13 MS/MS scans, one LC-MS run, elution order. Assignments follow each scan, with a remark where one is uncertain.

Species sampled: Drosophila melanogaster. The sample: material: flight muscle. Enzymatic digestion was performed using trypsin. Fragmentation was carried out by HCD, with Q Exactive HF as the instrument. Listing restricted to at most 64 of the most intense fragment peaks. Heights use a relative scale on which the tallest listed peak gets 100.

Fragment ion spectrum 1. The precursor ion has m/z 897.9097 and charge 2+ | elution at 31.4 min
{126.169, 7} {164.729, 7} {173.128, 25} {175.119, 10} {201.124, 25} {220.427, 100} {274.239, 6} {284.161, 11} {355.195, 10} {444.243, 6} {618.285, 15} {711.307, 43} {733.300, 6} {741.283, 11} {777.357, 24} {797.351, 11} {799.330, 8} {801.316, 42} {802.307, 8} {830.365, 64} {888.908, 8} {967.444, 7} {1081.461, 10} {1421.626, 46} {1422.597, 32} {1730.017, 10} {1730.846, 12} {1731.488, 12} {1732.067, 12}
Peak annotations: {"y1 +R": 175.12, "y5": 618.29, "y7 +PD": 830.37, "y9 +NH": 1081.46, "y12 2+ +PDQ": 711.31, "y14 2+ +TA": 797.35, "b2 +TV": 201.12, "b3-H2O": 284.16, "b4-H2O": 355.20, "a2": 173.13}
Best match: TVTAPDQNHPDGQEER picked at isotope +1
Match probability: 0.90
Also possible: nothing close
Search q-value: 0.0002

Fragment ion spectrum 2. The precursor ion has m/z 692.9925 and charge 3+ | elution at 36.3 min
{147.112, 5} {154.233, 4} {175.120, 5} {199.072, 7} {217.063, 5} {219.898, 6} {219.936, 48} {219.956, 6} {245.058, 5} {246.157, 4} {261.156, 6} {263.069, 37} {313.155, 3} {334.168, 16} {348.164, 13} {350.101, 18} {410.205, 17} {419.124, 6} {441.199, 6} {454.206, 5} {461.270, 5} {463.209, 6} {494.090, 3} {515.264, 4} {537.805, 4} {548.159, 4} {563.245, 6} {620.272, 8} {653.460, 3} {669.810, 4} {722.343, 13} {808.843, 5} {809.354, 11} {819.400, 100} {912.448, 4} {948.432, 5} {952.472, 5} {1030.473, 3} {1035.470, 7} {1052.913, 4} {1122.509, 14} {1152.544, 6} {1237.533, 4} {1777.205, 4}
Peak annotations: {"y1 +K": 147.11, "y2 +N": 261.16, "y4 +IS": 461.27, "y9": 952.47, "y11 +AE": 1152.54, "b6 2+": 348.16, "b8 2+ +TE": 463.21, "b10 2+ +AE": 563.25, "b12 2+ +GG": 620.27, "b13 2+ +V": 669.81, "b15 2+ +YD": 808.84, "y6-NH3": 722.34, "b8-H2O 2+": 454.21}
Best match: GTRGEH[+57.0215]TEAEGGVYDISNK
Match probability: 0.25
Also possible: GTRGE[+57.0215]HTEAEGGVYDISNK (confidence 0.10)

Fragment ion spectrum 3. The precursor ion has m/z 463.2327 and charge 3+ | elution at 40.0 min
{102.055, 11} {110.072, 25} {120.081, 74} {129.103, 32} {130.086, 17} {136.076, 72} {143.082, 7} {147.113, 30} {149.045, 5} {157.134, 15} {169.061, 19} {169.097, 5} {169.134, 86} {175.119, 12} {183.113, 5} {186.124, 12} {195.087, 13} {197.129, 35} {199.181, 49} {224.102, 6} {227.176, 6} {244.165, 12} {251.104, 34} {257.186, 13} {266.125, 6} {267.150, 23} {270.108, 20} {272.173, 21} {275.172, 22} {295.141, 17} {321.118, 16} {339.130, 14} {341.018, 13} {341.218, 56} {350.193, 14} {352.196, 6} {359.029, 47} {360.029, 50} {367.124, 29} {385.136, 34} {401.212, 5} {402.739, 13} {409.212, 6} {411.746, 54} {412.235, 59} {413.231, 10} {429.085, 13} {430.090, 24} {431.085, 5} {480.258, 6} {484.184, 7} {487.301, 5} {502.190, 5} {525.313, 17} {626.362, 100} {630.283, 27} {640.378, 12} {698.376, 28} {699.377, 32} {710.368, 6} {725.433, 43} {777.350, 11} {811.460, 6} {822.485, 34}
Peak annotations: {"y1 +K": 147.11, "y3 +GA": 275.17, "y4 +H": 412.24, "y5 +I": 525.31, "y6 +T": 626.36, "y7 +V": 725.43, "y8 +P": 822.49, "y8 2+": 411.75, "y11 3+ +TDY": 401.21, "y1-H2O": 129.10, "y1-NH3": 130.09, "y8-H2O 2+": 402.74, "b2-H2O": 169.06, "b3-H2O": 270.11, "b4-H2O": 385.14, "a1": 102.06, "internal HGA": 266.13, "internal TIH": 352.20, "immonium H": 110.07, "immonium Y": 136.08}
Best match: EGTDYPVTIHGAK
Match probability: 0.99
Also possible: nothing close
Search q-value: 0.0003

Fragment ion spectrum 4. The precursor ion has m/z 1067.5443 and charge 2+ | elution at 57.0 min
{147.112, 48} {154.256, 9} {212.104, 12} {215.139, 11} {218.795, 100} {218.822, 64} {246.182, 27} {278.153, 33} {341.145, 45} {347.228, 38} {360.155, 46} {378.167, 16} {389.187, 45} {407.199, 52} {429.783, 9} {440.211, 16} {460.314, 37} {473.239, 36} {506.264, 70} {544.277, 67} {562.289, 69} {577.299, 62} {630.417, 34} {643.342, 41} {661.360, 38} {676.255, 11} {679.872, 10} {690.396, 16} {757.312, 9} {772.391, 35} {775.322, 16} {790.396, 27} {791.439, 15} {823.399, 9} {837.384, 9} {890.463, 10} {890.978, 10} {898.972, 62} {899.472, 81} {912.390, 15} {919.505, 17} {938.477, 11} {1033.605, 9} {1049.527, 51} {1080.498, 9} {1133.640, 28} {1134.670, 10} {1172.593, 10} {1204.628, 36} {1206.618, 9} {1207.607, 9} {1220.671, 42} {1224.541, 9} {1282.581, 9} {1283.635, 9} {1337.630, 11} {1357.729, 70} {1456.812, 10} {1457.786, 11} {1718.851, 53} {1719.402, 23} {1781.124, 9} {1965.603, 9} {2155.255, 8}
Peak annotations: {"y1 +K": 147.11, "y2 +V": 246.18, "y3 +T": 347.23, "y4 +L": 460.31, "y6 +GI": 630.42, "y9 +SSD": 919.51, "y11 +TL": 1133.64, "y12 +S": 1220.67, "y13 +H": 1357.73, "y14 +V": 1456.81, "y17 2+ +PNE": 898.97, "b6": 676.26, "b7 +V": 775.32, "b8 +H": 912.39, "y17-NH3 2+": 890.46, "b7-H2O": 757.31, "b12-H2O": 1282.58, "internal PNE": 341.15, "internal PNEV": 440.21, "y17 2+ iso1": 899.47}
Best match: GYDPNEVHSTLSSDGILTVK picked at isotope +2
Match probability: 0.90
Also possible: nothing close
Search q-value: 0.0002

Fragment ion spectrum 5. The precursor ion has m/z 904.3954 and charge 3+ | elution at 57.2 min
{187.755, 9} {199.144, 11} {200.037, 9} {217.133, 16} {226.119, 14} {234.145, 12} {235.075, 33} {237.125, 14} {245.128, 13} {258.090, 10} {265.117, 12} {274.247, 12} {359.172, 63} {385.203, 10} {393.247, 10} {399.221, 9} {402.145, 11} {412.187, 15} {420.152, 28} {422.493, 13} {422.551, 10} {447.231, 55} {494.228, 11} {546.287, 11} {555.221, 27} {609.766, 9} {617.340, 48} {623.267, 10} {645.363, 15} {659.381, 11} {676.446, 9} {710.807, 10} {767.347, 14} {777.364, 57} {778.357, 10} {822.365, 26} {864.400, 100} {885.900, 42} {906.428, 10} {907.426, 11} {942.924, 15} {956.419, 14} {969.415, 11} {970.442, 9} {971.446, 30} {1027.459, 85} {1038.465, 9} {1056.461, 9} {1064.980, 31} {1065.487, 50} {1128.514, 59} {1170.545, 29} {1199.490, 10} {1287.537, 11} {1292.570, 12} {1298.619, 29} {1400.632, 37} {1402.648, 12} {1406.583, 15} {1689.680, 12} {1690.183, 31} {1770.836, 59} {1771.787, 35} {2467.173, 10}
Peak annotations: {"y2 +SK": 234.15, "y4 +ME": 494.23, "y5 +E": 623.27, "y7 +YK[+57.0215]": 971.45, "y9 +AQ": 1170.55, "y11 +TE": 1400.63, "y14 2+ +PC[+57.0215]L": 885.90, "y15 2+ +N": 942.92, "y17 2+ +PF": 1064.98, "b2 +SM[+15.9949]": 235.08, "b4 +QG": 420.15, "y17-NH3 2+": 1056.46, "b4-H2O": 402.15, "internal PFN": 359.17, "y17 2+ iso1": 1065.49}
Best match: SM[+15.9949]QGYPFNPC[+57.0215]LTEAQYK[+57.0215]EMESK
Match probability: 0.70
Also possible: nothing close

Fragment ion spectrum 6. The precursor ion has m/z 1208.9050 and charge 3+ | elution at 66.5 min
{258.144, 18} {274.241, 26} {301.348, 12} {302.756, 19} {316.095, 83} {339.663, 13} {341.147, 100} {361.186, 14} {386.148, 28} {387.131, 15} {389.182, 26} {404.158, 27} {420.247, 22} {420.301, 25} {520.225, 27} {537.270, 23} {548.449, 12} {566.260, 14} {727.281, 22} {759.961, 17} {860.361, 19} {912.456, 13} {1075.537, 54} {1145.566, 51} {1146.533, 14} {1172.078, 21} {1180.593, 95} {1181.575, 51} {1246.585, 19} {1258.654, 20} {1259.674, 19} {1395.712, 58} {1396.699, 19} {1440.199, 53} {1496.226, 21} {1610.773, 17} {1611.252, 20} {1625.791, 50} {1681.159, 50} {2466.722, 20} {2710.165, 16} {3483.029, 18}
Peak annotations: {"y10": 1145.57, "y11 +L": 1258.65, "y12 +H": 1395.71, "y16 2+": 912.46, "y21 2+": 1180.59, "y25 2+": 1440.20, "b4": 404.16, "y2-NH3": 258.14, "y21-NH3 2+": 1172.08, "b3-NH3": 316.10, "b4-H2O": 386.15, "b4-NH3": 387.13, "b7-NH3": 727.28, "internal PQY": 389.18}
Best match: QM[+15.9949]GAPDQPQYMPNPIDTNNVHLDNDLNSLVQK picked at isotope +2
Match probability: 0.60
Also possible: nothing close

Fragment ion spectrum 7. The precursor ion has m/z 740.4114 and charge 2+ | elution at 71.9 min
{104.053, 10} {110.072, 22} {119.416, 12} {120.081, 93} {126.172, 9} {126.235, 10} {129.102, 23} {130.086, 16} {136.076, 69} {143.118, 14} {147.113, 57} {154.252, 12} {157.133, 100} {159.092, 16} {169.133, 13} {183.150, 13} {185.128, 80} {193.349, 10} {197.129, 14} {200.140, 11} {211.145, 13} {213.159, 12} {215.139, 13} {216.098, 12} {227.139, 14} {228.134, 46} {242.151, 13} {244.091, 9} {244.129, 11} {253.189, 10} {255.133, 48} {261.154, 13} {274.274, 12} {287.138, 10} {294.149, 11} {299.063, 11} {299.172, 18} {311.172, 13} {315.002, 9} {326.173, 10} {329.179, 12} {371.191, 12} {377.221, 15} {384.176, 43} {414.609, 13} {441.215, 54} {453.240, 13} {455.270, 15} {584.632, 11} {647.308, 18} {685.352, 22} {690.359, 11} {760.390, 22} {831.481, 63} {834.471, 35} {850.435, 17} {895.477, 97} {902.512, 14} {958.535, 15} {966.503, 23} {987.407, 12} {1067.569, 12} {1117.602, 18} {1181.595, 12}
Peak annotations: {"y1 +K": 147.11, "y2 +M[+15.9949]": 294.15, "y3 +F": 441.22, "y5 +MI": 685.35, "y7 +PL": 895.48, "y8 +A": 966.50, "y9 +T": 1067.57, "y10 +N": 1181.60, "b2 +AL": 185.13, "y1-H2O": 129.10, "y1-NH3": 130.09, "y3-CH4SO": 377.22, "y7-CH4SO": 831.48, "y8-CH4SO": 902.51, "y10-CH4SO": 1117.60, "a2": 157.13, "internal INT-H2O": 311.17, "internal INT": 329.18, "internal PLMI": 455.27, "immonium M": 104.05, "immonium F": 120.08}
Best match: ALINTAPLMIFM[+15.9949]K picked at isotope +1
Match probability: 0.99
Also possible: nothing close
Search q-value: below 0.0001

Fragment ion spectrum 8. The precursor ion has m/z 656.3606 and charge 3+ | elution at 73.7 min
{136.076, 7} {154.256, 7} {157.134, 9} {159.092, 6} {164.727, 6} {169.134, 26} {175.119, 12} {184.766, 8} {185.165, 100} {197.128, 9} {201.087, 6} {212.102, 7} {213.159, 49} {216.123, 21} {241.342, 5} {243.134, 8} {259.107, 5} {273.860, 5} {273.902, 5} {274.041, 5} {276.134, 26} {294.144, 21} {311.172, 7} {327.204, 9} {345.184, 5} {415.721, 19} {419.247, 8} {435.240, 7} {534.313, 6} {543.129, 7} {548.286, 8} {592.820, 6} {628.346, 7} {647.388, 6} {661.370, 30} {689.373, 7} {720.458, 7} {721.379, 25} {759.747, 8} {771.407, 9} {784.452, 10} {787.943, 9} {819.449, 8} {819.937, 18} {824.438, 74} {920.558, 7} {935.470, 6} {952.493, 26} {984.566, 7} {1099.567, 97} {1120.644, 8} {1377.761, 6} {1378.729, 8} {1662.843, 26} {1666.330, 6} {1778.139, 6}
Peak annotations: {"y1 +R": 175.12, "y3 +IM[+15.9949]": 435.24, "y4 +V": 534.31, "y5 +L": 647.39, "y6 +H": 784.45, "y8 +SL": 984.57, "y10 2+ +EA": 592.82, "y11 2+ +A": 628.35, "y13 2+ +GE": 721.38, "y15 2+ +PV": 819.45, "b2 +LV": 213.16, "b3 +N": 327.20, "y6-CH4SO": 720.46, "y10-CH4SO": 1120.64, "a2": 185.17, "internal VNP": 311.17}
Best match: LVNPVGEAEASLHLVIM[+15.9949]R picked at isotope +3
Match probability: 0.98
Also possible: nothing close
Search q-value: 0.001

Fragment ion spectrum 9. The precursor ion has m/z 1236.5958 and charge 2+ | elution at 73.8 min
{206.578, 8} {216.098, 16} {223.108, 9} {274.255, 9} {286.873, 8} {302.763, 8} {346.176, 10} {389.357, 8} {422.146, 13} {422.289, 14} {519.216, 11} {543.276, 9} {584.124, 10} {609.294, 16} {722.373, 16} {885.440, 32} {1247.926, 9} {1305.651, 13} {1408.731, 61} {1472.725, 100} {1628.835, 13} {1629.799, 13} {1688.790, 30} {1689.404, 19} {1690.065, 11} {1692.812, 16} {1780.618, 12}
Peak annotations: {"y5": 609.29, "y6 +L": 722.37, "y7 +Y": 885.44, "y12": 1472.73, "y14 +GY": 1692.81, "y12-CH4SO": 1408.73, "b3-H2O": 346.18}
Best match: ISYSQAEGYPVDLYYLM[+15.9949]DLSK picked at isotope +1
Match probability: 0.90
Also possible: nothing close
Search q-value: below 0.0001

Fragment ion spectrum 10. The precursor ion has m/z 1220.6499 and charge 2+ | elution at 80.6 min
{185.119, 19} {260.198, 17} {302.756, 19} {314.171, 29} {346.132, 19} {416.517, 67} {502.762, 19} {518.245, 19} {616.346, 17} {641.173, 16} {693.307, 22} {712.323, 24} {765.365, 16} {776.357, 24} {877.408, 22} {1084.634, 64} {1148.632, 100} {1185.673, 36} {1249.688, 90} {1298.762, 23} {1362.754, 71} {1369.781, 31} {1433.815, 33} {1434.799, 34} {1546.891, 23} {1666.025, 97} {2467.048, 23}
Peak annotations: {"y2 +LK": 260.20, "y10": 1148.63, "y11 +T": 1249.69, "y12 +L": 1362.75, "y13 +A": 1433.82, "y14 +L": 1546.89, "b3 +AEL": 314.17, "y10-CH4SO": 1084.63, "y11-H2O 2+": 616.35, "b7-H2O": 712.32}
Best match: AELATDEYLALTPVM[+15.9949]EGFVILK picked at isotope +1
Match probability: 0.90
Also possible: nothing close
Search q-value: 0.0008

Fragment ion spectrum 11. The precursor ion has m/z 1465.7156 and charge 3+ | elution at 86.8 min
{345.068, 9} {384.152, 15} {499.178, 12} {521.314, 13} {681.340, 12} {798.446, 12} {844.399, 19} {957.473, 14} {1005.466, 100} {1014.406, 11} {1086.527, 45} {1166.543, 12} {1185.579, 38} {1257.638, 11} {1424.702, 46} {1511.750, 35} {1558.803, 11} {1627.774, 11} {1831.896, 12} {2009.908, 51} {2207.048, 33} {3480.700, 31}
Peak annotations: {"y4": 521.31, "y5 +C[+57.0215]": 681.34, "y6 +Y": 844.40, "y7 +L": 957.47, "y8 +E": 1086.53, "y9 +V": 1185.58, "y12 +PAA": 1424.70, "y13 +S": 1511.75, "y18": 2009.91, "y18 2+": 1005.47, "internal PGND": 384.15, "internal PGNDD": 499.18}
Best match: MAIPTIGIVDSNC[+57.0215]NPNLITYPVPGNDDSPAAVELYC[+57.0215]NLFK picked at isotope +2
Match probability: 0.50
Also possible: nothing close

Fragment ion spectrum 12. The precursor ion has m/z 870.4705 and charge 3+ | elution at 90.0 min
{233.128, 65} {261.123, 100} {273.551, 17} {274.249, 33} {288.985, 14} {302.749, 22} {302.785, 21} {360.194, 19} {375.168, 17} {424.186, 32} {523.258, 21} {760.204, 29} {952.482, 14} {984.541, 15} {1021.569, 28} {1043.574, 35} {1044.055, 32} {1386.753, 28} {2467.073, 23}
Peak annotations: {"y9": 1021.57, "y12 +HDL": 1386.75, "y18 2+": 1043.57, "b2 +YP": 261.12, "b3 +Y": 424.19, "b4 +V": 523.26, "a2": 233.13, "internal PYV": 360.19, "internal PNY": 375.17}
Best match: YPYVPNYILVHDLPFLLDAAFK picked at isotope +1
Match probability: 0.60
Also possible: nothing close

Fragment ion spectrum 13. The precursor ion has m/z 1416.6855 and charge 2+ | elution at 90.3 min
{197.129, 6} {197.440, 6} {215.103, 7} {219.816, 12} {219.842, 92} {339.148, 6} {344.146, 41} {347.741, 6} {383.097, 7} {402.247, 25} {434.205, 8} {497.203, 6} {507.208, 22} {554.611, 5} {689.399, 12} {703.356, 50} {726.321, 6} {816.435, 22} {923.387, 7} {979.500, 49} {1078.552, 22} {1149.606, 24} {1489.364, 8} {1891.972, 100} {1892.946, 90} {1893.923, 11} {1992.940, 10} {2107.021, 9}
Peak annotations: {"y3 +NIR": 402.25, "y5 +WD": 703.36, "y6 +I": 816.44, "y7 +Y": 979.50, "y8 +V": 1078.55, "y9 +A": 1149.61, "y16": 1891.97, "y18 +NT": 2107.02, "b2 +DV": 215.10, "b3 +E": 344.15, "b4 +Y": 507.21, "b8-NH3": 923.39, "internal FANT": 434.21}
Best match: DVEYFANTPSTTENLAVYIWDNIR picked at isotope +1
Match probability: 0.85
Also possible: nothing close
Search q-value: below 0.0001